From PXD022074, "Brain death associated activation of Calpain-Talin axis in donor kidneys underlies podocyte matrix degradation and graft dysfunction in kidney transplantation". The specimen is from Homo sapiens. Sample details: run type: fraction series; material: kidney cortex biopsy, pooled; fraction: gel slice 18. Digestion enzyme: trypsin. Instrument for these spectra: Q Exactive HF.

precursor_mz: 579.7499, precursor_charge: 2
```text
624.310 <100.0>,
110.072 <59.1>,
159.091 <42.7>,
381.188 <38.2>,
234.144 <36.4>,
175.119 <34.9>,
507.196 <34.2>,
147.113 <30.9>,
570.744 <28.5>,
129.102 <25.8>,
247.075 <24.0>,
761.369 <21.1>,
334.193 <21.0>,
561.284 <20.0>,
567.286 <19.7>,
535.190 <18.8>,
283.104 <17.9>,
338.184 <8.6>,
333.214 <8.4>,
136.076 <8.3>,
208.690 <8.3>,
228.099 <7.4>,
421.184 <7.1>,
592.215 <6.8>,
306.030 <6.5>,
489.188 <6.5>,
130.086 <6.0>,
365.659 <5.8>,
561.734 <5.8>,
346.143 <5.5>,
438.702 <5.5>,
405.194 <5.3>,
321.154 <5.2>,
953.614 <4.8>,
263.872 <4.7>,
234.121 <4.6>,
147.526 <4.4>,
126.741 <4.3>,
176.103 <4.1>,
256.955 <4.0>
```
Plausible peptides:
#1 [Gln->pyro-Glu]-QGNDHGTQYR (99%)
Elemental formula: C47H67N17O18
Calculated monoisotopic mass: 1157.4850 Da
Share of listed intensity explained: 57%
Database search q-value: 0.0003
Protein: Mitochondrial peptide methionine sulfoxide reductase (MSRA, Q9UJ68)
Protein's organism: Homo sapiens
Precursor neutral mass: 1157.485 Da
Order not fixed by the main ion series: Q1-N3, T7-Q8
Fragment annotation:
```text
624.310 <100.0> <y5>,
110.072 <59.1> <imm H>,
159.091 <42.7> <unknown>,
381.188 <38.2> <y6^2+>,
234.144 <36.4> <unknown>,
175.119 <34.9> <y1>,
507.196 <34.2> <a5>,
147.113 <30.9> <unknown>,
570.744 <28.5> <prec-18^2+>,
129.102 <25.8> <unknown>,
247.075 <24.0> <unknown>,
761.369 <21.1> <y6>,
334.193 <21.0> <unknown>,
561.284 <20.0> <unknown>,
567.286 <19.7> <y4>,
535.190 <18.8> <b5>,
283.104 <17.9> <b3>,
338.184 <8.6> <y2>,
333.214 <8.4> <unknown>,
136.076 <8.3> <imm Y>,
208.690 <8.3> <unknown>,
228.099 <7.4> <unknown>,
421.184 <7.1> <unknown>,
592.215 <6.8> <b6>,
306.030 <6.5> <unknown>,
489.188 <6.5> <unknown>,
130.086 <6.0> <unknown>,
365.659 <5.8> <unknown>,
561.734 <5.8> <unknown>,
346.143 <5.5> <unknown>,
438.702 <5.5> <y7^2+>,
405.194 <5.3> <unknown>,
321.154 <5.2> <y2-17>,
953.614 <4.8> <unknown>,
263.872 <4.7> <unknown>,
234.121 <4.6> <unknown>,
147.526 <4.4> <unknown>,
126.741 <4.3> <unknown>,
176.103 <4.1> <unknown>,
256.955 <4.0> <unknown>
```